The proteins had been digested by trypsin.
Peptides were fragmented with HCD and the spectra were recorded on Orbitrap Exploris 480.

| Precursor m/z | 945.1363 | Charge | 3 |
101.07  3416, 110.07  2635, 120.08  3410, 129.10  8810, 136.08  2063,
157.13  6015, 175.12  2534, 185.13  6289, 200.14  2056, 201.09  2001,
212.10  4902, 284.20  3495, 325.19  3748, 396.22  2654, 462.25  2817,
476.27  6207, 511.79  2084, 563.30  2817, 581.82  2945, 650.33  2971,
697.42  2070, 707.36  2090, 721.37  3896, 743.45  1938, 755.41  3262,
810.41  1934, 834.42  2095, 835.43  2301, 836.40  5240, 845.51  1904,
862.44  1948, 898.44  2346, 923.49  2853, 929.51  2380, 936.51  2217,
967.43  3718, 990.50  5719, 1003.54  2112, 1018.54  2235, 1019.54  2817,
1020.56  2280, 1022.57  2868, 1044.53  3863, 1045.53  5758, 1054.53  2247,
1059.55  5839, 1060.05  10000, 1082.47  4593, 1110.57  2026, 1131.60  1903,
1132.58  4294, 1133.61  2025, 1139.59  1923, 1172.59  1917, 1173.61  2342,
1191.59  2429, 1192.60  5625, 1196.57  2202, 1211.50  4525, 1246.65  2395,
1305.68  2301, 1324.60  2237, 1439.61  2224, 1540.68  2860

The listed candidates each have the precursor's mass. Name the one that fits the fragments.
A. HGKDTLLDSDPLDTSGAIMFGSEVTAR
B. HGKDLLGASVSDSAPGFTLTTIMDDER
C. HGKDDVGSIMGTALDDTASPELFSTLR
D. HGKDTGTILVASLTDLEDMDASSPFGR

Answer: D

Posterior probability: 99%
Ions assigned:
110.07: imm(H)
120.08: imm(F)
175.12: y1
284.20: LVA internal
462.25: b9++
476.27: y4
511.79: b10++
563.30: y5
581.82: b12-H2O++
650.33: y6
721.37: y7
755.41: b15++
810.41: b8
836.40: y8
923.49: b9
967.43: y9
990.50: b19-H2O++
1022.57: b10
1082.47: y10
1211.50: y11
1324.60: y12
1439.61: y13
1540.68: y14